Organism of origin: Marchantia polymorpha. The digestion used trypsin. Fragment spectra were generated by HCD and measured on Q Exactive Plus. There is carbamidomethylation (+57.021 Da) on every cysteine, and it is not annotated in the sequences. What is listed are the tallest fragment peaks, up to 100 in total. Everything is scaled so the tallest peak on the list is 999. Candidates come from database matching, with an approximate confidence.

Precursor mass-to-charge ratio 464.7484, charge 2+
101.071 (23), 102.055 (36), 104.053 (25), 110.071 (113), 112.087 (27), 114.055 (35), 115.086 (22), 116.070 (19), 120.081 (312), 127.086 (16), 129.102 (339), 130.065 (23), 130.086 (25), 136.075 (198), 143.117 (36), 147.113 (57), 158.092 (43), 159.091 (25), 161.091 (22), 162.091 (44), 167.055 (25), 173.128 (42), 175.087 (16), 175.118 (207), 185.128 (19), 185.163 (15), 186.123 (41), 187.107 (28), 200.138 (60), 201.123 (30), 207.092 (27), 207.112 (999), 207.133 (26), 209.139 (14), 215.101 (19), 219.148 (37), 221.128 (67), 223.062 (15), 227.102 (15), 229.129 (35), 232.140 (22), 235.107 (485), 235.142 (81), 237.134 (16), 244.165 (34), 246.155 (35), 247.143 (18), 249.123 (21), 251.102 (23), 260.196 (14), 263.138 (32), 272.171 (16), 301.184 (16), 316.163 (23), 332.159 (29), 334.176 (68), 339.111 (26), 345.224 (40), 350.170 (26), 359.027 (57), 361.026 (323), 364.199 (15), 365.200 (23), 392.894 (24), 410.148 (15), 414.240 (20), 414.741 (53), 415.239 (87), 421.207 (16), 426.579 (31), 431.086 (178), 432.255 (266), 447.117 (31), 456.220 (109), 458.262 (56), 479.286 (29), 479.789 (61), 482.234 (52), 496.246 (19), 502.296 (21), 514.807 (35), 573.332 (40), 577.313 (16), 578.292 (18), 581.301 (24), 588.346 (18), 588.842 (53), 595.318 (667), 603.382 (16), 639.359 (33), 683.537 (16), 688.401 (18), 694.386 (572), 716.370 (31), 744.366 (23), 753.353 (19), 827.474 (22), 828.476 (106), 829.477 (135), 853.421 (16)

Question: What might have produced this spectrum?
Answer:
* SFVYSVAR - 0.99

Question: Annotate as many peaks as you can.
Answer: immonium R-NH3 112.087, immonium F 120.081, immonium Y 136.075, y1-NH3 158.092, y1 175.118, int SV 187.107, a2 207.112, int FV-CO 219.148, y2-NH3 229.129, b2 235.107, int VY-CO 235.142, y2 246.155, int FV 247.143, int YS 251.102, int VY 263.138, b3-H2O 316.163, int VYS-H2O 332.159, b3 334.176, y3 345.224, int VYS 350.170, y4-H2O 414.240, int YSVA 421.207, y4 432.255, y5-H2O 577.313, y5-NH3 578.292, y5 595.318, y6 694.386

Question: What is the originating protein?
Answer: Uncharacterized protein (AXG93_1865s1070, A0A176WG96), residues 309 to 316.